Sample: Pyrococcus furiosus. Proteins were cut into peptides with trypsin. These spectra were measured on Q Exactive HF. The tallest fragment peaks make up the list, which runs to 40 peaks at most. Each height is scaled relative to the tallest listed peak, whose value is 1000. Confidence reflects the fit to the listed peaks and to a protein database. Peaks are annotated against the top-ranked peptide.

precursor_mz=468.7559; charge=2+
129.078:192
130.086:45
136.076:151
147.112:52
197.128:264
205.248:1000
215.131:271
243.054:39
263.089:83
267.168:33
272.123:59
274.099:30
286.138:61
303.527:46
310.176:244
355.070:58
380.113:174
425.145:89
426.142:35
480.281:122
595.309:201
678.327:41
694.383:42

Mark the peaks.
y1 147.112
y2 310.176
y4 480.281
y5 595.309
y6 694.383
y1-NH3 130.086
int. VDG 272.123
int. DGL 286.138
immonium Y 136.076

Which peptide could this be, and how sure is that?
{"EIVDGLYK": "99%"}

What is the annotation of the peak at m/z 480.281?
What appears at m/z 480.281 is y4, namely the last 4 residues (GLYK), charge 1+.

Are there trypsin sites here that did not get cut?
Zero.